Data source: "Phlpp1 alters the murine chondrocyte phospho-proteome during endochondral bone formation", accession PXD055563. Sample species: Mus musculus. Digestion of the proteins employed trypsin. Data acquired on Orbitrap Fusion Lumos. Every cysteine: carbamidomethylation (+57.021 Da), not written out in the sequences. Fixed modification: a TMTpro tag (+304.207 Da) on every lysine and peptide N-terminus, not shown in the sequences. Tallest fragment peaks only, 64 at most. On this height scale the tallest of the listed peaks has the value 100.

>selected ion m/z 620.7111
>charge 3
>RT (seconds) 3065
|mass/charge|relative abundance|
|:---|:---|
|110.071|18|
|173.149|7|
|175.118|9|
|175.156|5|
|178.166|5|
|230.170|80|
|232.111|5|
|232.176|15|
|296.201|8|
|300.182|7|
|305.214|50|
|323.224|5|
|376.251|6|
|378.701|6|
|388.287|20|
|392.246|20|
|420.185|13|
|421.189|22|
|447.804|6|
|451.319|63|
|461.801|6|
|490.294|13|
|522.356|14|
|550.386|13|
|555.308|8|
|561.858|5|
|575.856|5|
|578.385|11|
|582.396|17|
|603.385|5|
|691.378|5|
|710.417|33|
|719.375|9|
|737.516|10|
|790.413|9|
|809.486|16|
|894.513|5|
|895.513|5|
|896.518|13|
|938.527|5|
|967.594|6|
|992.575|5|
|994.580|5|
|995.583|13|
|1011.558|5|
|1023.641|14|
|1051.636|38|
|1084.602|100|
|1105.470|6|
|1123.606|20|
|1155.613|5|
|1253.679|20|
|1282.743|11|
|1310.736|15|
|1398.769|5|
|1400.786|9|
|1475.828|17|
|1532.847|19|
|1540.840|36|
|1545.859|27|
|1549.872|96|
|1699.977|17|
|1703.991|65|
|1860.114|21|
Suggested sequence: KGQEVCVK (0.99)
Mods: only the fixed ones
Monoisotopic mass: 1859.1120 Da
Precursor error: -0.3 ppm
Bonds covered: 6 of 7
Taxon: Mus musculus
Precursor neutral mass: 1859.111 Da
Residues the ladder does not order: G2-Q3
Identified fragments: y1 (451.32); y2 (550.39); y3 (710.42); y4 (809.49); y5 (938.53); y7 (1123.61); b1 (737.52); b3²⁺ (461.80); b4 (1051.64); b5²⁺ (575.86); b6 (1310.74); a4 (1023.64); a6 (1282.74); precursor (1860.11); cleaved tag (305.21)